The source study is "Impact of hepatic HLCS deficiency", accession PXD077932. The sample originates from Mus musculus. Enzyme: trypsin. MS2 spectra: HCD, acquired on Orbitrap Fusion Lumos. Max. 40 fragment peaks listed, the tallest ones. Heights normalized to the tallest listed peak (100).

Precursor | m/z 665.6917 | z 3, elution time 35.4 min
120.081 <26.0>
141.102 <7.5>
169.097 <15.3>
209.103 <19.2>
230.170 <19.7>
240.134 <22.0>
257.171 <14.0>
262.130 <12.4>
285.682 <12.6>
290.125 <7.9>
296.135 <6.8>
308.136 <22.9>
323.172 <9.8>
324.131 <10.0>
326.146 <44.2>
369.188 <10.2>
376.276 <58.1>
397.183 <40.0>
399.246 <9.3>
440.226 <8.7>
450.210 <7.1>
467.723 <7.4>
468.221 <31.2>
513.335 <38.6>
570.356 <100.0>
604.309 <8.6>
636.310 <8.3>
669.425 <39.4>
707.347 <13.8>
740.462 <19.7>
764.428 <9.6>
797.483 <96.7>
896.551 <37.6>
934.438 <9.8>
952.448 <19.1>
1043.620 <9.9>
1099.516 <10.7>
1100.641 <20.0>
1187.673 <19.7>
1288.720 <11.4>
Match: TSHAAPAATSGFVGAVGHK[+229.1629]
Certainty: 0.99
Elemental formula: C85[13C]4H140N25[15N]O26; Monoisotopic mass: 1994.0537 Da; Mass error: -0.2 ppm; Explained intensity: 95%; Backbone bonds with an ion: 15 of 18; Protein match: Peroxisomal multifunctional enzyme type 2 (Hsd17b4, P51660); Residues: 312-330; Species: Mus musculus; Residues the ladder does not order: T1-H3, P6-A7
Matched peaks: 376.276 is y1+; 513.335 is y2+; 257.171 is y2++; 570.356 is y3+; 285.682 is y3++; 669.425 is y4+; 740.462 is y5+; 797.483 is y6+; 399.246 is y6++; 896.551 is y7+; 1043.620 is y8+; 1100.641 is y9+; 1187.673 is y10+; 1288.720 is y11+; 764.428 is y14++; 326.146 is b3+; 397.183 is b4+; 468.221 is b5+; 636.310 is b7+; 707.347 is b8+; 952.448 is b11+; 1099.516 is b12+; 308.136 is b3-H2O+; 450.210 is b5-H2O+; 934.438 is b11-H2O+; 467.723 is b11-H2O++; 369.188 is a4+; 440.226 is a5+; 141.102 is internal AP-CO; 169.097 is internal AP; 209.103 is internal HA; 240.134 is internal AAP; 296.135 is internal SHA; 120.081 is Imm-F; 230.170 is whole tag